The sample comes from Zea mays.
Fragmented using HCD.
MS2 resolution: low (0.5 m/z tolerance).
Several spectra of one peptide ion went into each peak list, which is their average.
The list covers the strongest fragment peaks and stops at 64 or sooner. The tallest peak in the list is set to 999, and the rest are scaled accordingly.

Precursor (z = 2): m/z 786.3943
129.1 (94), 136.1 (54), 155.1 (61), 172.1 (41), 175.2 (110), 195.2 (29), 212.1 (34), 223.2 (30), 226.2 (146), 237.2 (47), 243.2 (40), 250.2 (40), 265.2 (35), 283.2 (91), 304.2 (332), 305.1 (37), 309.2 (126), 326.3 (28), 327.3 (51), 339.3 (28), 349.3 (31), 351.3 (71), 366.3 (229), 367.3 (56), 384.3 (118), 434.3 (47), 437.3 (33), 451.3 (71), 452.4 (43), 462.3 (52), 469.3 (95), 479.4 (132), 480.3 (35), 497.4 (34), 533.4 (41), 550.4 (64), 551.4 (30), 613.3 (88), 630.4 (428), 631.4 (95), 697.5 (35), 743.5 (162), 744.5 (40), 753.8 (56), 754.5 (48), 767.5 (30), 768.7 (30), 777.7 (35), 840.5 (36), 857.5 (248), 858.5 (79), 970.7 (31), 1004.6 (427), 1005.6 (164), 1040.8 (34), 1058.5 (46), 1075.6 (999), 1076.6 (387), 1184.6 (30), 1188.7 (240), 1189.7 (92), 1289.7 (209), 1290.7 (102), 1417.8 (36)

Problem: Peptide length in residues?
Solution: Its length is 14 residues.

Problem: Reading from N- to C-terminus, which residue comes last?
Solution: Arginine, written R.

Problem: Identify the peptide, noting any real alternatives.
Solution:
1. GPQTIAFNLPNDER | 99%

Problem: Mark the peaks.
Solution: 1075.6 = y9; 630.4 = y5; 1004.6 = y8; 1076.6 = y9 13C; 304.2 = y2; 857.5 = y7; 1188.7 = y10; 366.3 = b4-H2O; 1289.7 = y11; 1005.6 = y8 13C; 743.5 = y6; 479.4 = b5-H2O; 384.3 = b4; 175.2 = y1; 1290.7 = y11 13C; 469.3 = a5; 631.4 = y5 13C; 1189.7 = y10 13C; 283.2 = b3; 613.3 = y5-NH3; 858.5 = y7 13C; 550.4 = b6-H2O; 155.1 = b2; 1058.5 = y9-NH3; 533.4 = y4; 744.5 = y6 13C; 840.5 = y7-NH3; 1417.8 = y12; 265.2 = b3-H2O; 697.5 = b7-H2O; 497.4 = b5

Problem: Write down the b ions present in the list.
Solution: b2, b3, b4 and b5.

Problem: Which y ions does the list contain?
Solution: y1, y2, y4, y5, y6, y7, y8, y9, y10, y11 and y12.

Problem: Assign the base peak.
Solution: Identity of m/z 1075.6: y9 - the last 9 residues (AFNLPNDER), charge 1+.

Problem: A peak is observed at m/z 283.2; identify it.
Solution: The signal at m/z 283.2 is annotated b3: the first 3 residues (GPQ), charge 1+.